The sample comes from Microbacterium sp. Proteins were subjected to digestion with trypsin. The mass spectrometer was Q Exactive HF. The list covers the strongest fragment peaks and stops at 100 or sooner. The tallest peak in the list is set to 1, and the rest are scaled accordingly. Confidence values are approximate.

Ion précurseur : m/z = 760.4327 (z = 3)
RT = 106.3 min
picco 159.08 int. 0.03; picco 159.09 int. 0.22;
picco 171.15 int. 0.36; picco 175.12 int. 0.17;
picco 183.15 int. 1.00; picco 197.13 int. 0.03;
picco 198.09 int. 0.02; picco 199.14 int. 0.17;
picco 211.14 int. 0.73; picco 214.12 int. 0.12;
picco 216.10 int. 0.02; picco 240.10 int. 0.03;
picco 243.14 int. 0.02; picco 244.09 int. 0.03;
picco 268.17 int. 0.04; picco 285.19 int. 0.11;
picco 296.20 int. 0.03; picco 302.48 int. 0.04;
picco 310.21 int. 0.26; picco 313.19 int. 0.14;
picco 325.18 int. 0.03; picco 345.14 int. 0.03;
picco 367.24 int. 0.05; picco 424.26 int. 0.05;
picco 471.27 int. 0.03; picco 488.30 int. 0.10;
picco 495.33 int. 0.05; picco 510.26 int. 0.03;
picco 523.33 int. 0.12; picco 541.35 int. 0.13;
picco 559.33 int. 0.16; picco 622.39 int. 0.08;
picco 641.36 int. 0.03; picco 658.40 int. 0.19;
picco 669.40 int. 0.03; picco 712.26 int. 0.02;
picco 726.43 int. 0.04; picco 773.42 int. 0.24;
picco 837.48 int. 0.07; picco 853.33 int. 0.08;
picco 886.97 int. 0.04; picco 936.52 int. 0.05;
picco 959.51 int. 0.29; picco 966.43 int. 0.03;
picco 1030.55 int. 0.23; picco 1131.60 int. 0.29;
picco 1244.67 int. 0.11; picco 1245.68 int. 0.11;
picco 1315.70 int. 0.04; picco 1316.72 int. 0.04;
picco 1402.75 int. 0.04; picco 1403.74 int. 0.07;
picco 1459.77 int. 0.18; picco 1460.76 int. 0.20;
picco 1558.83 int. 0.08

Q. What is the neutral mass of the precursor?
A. In daltons, 2278.276, from (m/z − 1.00728) × 3.

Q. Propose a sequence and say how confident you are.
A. VVPIVGGVVGSALTAWDVANAKR (firm)

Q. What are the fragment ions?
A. 159.08 internal SA; 159.09 immonium W; 171.15 a2; 175.12 y1; 183.15 internal PI-CO; 197.13 internal VP; 198.09 internal GSA-H2O; 199.14 b2; 211.14 internal PI; 214.12 internal VGG; 216.10 internal GSA; 296.20 b3; 310.21 internal VPI; 313.19 internal VGGV; 367.24 internal PIVG; 424.26 internal PIVGG; 471.27 y4-NH3; 488.30 y4; 523.33 internal PIVGGV; 559.33 y5; 622.39 b7; 641.36 y6-NH3; 658.40 y6; 773.42 y7; 959.51 y8; 1030.55 y9; 1131.60 y10; 1244.67 y11; 1245.68 y11 13C; 1315.70 y12; 1316.72 y12 13C; 1402.75 y13; 1459.77 y14; 1460.76 y14 13C; 1558.83 y15

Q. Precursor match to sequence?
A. The error is -1.5 ppm, given a calculated m/z of 760.4339.

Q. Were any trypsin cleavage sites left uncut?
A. Missed sites: 1, after K22.

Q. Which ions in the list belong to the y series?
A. y1, y4, y5, y6, y7, y8, y9, y10, y11, y12, y13, y14 and y15.

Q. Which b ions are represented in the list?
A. b2, b3 and b7.